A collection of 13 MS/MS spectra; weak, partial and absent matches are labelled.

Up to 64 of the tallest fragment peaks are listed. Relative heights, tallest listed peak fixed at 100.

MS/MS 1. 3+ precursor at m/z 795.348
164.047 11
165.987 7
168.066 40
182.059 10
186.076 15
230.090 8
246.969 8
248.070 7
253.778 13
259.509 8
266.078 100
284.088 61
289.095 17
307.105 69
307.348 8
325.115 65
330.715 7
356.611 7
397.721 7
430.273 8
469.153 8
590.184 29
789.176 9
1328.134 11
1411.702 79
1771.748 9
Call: none found

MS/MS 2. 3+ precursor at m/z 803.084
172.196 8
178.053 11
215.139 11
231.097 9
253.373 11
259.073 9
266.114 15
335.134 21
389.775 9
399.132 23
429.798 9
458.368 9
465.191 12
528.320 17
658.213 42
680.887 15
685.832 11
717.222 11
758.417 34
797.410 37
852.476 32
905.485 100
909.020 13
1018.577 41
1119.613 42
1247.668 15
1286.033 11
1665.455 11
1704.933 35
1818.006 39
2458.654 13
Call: not identified

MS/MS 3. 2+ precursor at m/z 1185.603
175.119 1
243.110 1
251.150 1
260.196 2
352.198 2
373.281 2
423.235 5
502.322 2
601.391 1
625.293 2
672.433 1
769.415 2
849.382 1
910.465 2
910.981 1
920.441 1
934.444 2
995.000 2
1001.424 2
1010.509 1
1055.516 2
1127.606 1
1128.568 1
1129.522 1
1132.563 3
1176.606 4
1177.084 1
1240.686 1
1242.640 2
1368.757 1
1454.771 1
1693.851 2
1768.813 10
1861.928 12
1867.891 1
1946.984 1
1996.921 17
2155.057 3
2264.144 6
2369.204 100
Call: no peptide assigned

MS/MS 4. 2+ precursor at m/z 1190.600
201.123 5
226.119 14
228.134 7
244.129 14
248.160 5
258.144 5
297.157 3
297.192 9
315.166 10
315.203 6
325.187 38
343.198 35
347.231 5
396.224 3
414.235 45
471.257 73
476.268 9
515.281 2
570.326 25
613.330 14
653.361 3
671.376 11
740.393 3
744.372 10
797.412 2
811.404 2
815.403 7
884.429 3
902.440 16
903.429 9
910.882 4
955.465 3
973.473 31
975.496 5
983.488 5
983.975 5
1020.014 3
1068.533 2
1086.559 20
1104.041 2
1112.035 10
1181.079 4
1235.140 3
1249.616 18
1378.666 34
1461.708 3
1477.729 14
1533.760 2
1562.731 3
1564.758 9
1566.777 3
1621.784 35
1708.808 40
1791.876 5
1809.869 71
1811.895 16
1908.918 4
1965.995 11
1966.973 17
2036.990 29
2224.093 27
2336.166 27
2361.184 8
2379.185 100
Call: no confident match

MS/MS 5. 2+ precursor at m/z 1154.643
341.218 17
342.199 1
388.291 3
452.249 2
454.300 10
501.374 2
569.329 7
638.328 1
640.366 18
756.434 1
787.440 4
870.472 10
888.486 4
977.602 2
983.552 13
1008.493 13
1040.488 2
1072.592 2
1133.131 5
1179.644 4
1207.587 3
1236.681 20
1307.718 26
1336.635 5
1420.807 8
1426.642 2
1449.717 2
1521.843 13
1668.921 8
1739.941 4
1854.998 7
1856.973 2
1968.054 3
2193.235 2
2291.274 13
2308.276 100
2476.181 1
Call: not identified

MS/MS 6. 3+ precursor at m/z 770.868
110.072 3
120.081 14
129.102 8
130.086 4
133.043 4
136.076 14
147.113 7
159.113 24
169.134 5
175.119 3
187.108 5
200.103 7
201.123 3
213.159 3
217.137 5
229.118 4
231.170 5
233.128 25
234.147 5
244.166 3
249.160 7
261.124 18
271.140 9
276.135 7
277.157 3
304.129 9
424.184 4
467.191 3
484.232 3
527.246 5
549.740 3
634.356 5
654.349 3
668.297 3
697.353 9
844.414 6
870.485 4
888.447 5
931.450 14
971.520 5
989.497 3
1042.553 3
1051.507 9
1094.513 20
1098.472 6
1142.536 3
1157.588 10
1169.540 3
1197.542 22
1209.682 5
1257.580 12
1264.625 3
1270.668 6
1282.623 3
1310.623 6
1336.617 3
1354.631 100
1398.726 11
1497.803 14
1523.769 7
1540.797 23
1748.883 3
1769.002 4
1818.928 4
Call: no confident match

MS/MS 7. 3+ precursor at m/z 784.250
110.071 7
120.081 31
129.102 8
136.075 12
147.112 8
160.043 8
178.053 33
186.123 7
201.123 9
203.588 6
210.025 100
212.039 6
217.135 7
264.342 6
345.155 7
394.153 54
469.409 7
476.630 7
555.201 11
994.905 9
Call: no peptide assigned

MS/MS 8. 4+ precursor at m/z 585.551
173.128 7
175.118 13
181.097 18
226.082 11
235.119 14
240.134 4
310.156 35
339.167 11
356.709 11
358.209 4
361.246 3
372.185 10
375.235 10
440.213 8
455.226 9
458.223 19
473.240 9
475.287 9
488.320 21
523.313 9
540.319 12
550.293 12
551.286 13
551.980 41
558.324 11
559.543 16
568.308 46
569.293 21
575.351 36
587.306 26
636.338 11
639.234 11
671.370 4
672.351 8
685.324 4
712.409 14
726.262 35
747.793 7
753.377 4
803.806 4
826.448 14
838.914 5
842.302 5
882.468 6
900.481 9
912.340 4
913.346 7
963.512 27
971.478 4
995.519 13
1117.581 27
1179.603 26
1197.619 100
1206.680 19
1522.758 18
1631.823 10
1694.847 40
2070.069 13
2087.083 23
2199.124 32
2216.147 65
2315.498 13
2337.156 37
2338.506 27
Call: unassigned

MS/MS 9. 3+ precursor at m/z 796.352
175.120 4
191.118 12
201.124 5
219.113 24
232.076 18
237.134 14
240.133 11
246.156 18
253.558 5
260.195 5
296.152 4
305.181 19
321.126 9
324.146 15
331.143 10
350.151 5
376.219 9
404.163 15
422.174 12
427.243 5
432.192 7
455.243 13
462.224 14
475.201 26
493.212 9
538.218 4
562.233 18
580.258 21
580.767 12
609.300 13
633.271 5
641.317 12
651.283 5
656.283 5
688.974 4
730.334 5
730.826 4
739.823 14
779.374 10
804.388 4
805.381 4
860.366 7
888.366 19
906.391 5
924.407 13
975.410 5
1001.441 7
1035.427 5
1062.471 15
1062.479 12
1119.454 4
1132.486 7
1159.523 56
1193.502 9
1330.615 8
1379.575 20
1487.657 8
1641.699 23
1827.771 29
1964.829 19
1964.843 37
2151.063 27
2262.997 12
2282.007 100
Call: none found

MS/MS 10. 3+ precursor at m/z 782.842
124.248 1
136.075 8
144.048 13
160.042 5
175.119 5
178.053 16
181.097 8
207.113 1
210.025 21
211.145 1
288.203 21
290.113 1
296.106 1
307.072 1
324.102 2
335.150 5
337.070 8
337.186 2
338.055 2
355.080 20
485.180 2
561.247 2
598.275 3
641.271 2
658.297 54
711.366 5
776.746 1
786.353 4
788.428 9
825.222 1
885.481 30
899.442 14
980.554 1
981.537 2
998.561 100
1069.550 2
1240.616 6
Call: unassigned

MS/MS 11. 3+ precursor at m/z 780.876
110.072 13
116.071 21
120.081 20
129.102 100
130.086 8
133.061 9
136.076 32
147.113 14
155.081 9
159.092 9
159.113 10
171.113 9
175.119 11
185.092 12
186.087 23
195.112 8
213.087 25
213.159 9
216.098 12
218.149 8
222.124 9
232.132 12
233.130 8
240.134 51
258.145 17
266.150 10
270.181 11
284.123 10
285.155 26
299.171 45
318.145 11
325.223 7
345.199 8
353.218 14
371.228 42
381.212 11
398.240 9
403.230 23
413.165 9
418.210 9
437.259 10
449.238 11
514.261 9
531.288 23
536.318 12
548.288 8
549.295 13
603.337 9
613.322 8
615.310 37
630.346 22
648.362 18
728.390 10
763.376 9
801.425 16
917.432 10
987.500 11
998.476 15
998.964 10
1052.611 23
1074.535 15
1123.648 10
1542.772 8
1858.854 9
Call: unknown

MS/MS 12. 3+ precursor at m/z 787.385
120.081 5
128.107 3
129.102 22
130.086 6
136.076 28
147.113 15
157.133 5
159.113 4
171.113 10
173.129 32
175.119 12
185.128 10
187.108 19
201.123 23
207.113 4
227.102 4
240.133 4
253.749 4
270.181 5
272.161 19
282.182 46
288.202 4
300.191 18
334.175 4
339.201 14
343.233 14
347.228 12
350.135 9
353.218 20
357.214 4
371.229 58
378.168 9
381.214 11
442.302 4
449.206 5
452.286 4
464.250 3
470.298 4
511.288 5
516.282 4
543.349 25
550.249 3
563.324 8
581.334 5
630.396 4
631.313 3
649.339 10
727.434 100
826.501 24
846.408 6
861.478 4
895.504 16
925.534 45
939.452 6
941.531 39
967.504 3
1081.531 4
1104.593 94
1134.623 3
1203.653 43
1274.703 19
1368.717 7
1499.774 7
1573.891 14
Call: none found

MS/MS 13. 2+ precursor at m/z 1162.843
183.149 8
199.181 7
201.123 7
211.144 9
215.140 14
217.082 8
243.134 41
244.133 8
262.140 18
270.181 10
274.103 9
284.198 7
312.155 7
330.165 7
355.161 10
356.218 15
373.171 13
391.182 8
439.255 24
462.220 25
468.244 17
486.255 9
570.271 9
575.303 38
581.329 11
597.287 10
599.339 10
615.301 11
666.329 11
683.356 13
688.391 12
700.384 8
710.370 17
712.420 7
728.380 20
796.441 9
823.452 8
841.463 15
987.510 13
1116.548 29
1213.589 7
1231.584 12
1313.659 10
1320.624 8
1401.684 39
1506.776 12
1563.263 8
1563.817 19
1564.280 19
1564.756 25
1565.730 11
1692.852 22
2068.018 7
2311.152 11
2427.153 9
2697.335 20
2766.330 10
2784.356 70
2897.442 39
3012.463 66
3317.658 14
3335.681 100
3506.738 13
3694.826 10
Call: unassigned

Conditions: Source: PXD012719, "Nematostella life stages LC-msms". Taxonomy: Nematostella vectensis. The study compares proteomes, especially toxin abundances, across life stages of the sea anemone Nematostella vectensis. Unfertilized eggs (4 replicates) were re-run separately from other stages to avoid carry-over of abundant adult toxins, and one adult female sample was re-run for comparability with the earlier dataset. Protease: trypsin. The spectra were recorded on Q Exactive. Processing: isotope clusters collapsed and converted to charge 1; other peaks left as measured.